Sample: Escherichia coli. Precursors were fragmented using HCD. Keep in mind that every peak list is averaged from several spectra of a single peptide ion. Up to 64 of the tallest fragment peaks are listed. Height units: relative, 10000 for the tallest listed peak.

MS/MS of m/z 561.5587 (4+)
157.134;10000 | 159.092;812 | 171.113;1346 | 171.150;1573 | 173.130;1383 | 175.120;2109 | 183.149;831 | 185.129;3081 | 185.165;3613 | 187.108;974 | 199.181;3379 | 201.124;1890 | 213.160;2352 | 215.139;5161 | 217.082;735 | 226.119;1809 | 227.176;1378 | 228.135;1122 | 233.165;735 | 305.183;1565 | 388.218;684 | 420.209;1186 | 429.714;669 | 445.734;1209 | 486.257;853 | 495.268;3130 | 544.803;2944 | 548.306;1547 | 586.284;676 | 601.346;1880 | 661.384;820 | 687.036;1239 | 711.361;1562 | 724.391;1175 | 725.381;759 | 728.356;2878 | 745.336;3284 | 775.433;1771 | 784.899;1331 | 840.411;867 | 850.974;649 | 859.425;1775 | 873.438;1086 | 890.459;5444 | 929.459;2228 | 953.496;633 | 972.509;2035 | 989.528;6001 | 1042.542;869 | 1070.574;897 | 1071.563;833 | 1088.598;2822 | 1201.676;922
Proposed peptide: ALN[Deamidated]DKGITDILVVDNLKDGTK (confidence 99%)
Elemental formula: C97H167N25O35 | Intensity explained: 71% | Backbone bonds with an ion: 12 of 20 | Protein match: ADP-L-glycero-D-manno-heptose-6-epimerase (hldD, P67910) | Protein positions: 18-38 | Taxon: Escherichia coli | Order taken from the database: A1-L2, N3-K5, G6-D9, G19-K21
Explained peaks:
mz,ion
157.13,a2
171.11,int GI
185.13,b2
185.17,int LV-CO
199.18,int IL-CO
213.16,int LV
215.14,int IT
217.08,int TD
227.18,int IL
228.14,int NL
305.18,y3
388.22,y7++
420.21,y4
445.73,y8++
486.26,y9-H2O++
495.27,y9++
544.80,y10++
548.31,y5
601.35,y11++
661.38,y6
687.04,y19+++
775.43,y7
850.97,y16++
873.44,y8-NH3
890.46,y8
929.46,b9
989.53,y9
1042.54,b10
1070.57,y10-H2O
1071.56,y10-NH3
1088.60,y10
1201.68,y11